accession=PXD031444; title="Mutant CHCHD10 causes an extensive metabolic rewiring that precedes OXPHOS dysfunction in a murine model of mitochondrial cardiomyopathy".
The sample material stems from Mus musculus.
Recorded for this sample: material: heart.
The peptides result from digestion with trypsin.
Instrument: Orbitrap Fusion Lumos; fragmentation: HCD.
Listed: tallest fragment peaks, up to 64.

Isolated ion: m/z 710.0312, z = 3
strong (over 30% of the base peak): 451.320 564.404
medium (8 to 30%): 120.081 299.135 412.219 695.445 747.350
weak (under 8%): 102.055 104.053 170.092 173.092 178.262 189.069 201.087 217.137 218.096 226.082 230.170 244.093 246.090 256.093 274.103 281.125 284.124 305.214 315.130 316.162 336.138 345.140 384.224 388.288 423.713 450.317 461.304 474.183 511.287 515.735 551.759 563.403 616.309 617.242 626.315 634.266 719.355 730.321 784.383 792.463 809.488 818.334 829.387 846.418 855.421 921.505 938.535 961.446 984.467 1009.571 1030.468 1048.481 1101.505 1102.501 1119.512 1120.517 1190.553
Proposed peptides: {"MGFPSNIVDSAAENMIK[TMTpro]": "99%"}
Modified residues: a TMTpro tag on K17
Monoisotopic mass: 2127.0665 Da
Error: +2.5 ppm
Explained intensity: 87%
Bond coverage: 13 of 16
Source protein: Succinate--CoA ligase [ADP-forming] subunit beta, mitochondrial (Sucla2, Q9Z2I9)
Residues: 226-242
Measured neutral mass: 2127.072 Da
Stretches of unproven order: M1-G2, P4-N6
Fragment annotation:
- immonium E, 102.055
- immonium M, 104.053
- immonium F, 120.081
- internal AE-28, 173.092
- b2, 189.069
- internal AE, 201.087
- internal NM-28, 218.096
- internal EN-18, 226.082
- internal EN, 244.093
- internal NM, 246.090
- internal DSA-18, 256.093
- internal DSA, 274.103
- internal PSN-18, 281.125
- internal PSN, 299.135
- cleaved tag, 305.214
- internal AEN, 315.130
- b3, 336.138
- internal DSAA, 345.140
- internal PSNI, 412.219
- y1, 451.320
- internal PSNIV, 511.287
- y2, 564.404
- b6-17, 617.242
- internal PSNIVD, 626.315
- b6, 634.266
- y3, 695.445
- a7, 719.355
- b7-17, 730.321
- b7, 747.350
- y4-17, 792.463
- y4, 809.488
- b8-17, 829.387
- b8, 846.418
- y5-17, 921.505
- y5, 938.535
- b9, 961.446
- y6, 1009.571
- b10-18, 1030.468
- b10, 1048.481
- b11-18, 1101.505
- b11-18 iso1, 1102.501
- b11, 1119.512
- b11 iso1, 1120.517
- b12, 1190.553